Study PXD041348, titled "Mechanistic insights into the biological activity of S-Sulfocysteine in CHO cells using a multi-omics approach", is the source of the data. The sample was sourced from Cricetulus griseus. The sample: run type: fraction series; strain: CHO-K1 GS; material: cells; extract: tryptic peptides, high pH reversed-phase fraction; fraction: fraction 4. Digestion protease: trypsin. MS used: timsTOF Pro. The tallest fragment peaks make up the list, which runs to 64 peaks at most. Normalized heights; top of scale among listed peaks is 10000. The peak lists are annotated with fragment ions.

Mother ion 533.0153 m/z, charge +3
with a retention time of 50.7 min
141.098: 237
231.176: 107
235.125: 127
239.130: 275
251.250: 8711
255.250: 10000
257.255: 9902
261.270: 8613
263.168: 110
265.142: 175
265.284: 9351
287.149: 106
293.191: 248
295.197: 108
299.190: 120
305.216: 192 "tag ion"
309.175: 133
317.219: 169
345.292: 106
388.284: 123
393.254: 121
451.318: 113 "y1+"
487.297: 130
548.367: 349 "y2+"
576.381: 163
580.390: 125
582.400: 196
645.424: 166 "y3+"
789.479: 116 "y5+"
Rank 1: (tmtpro)-K(tmtpro)ASGPPK(tmtpro)
Confidence: 0.90
Monoisotopic mass: 1596.0181 Da; Error: +3.8 ppm; Share of listed intensity explained: 2%; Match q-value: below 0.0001; Order taken from the database: K1-A2, S3-G4